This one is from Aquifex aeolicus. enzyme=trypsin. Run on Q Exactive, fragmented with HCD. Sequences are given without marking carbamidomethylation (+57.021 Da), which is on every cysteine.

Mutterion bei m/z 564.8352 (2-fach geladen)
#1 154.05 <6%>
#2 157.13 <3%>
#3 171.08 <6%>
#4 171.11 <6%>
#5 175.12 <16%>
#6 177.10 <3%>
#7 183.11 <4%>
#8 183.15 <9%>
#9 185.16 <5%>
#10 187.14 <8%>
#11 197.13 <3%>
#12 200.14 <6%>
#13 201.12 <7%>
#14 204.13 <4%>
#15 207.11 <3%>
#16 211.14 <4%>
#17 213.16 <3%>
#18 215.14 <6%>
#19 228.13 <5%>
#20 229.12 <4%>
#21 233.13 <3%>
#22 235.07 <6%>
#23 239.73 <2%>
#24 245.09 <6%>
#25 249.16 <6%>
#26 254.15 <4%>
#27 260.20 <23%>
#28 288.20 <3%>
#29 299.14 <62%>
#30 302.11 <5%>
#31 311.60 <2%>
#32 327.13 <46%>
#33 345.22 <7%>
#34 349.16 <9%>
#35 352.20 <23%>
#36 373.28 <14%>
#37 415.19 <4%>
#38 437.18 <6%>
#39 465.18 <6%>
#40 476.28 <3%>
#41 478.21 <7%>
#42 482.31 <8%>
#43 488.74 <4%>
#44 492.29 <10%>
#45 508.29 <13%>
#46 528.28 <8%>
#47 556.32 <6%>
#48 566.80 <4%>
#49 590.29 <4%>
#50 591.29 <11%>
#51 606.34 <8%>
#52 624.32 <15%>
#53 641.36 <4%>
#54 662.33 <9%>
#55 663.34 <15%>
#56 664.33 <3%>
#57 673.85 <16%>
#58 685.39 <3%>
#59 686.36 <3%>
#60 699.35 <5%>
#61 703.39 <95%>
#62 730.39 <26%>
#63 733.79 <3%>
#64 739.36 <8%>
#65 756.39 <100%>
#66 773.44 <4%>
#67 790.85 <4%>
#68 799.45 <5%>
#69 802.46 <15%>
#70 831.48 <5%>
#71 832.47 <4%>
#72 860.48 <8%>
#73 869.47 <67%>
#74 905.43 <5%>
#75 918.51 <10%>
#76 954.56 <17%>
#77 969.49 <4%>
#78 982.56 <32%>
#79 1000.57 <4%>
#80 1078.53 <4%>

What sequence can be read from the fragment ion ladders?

The neutral mass of the precursor (m/z 564.8352, 2+) is 1127.656 Da.

Reading the b ions from the N-terminus, with a proton (1.007) as the start:
b? 415.19: +414.18 = a stretch of undetermined residues
b? 528.28: +113.09 = L/I
b? 641.36: +113.08 = L/I
b? 756.39: +115.03 = D
b? 869.47: +113.08 = L/I
b? 982.56: +113.09 = L/I
From: last b ion; to: whole peptide (MH+ - H2O); difference: 128.09 = K

Sequence with mass gaps: {414.18}LLDLLK. Read L as L or I.

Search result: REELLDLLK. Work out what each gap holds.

414.18 = REE (calculated 414.186)
The whole peptide comes to 1127.655 Da, against 1127.656 measured.

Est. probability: 0.99
Explained peaks: y2 (260.20) | y3 (373.28) | b3 (415.19) | b4 (528.28) | prec-NH3^2 (556.32) | b5 (641.36) | b6-NH3 (739.36) | b6 (756.39) | b7 (869.47) | a8 (954.56) | b8 (982.56)